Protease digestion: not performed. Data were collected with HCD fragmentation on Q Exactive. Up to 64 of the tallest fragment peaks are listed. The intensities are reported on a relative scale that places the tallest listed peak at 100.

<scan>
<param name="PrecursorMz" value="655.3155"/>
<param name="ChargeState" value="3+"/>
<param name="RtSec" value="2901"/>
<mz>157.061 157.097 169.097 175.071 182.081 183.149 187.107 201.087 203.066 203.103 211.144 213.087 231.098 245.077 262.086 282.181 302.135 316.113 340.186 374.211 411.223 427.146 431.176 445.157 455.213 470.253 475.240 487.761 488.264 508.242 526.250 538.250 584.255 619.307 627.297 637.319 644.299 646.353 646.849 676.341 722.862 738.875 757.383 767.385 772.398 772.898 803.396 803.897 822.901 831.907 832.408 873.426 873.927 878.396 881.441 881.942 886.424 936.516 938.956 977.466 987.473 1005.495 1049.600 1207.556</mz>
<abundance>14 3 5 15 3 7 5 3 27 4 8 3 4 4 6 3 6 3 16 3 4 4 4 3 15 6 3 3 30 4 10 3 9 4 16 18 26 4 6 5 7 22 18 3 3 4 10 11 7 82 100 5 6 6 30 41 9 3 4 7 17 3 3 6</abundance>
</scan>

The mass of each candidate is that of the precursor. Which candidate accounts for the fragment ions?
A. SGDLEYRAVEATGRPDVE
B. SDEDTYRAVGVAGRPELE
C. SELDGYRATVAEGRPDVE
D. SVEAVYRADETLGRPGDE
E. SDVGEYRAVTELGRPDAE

E fits best.

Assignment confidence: 99%
Annotated peaks: y15²⁺ 13C 832.408, y15²⁺ 831.907, y16²⁺ 13C 881.942, y16²⁺ 881.441, b2 203.066, y6 644.299, y13²⁺ 738.875, y7 757.383, y9 987.473, a2 175.071, y14²⁺ 13C 803.897, y14²⁺ 803.396, y8 886.424, y15-H2O²⁺ 822.901, b9 977.466, b3 302.135, b16²⁺ 13C 873.927, b11 1207.556, b8 878.396, b16²⁺ 873.426, internal TE 231.098, y4 431.176, y17²⁺ 938.956, internal TE-CO 203.103, b14²⁺ 767.385, y3-H2O 316.113, internal PD 213.087, y2-H2O 201.087, internal VG 157.097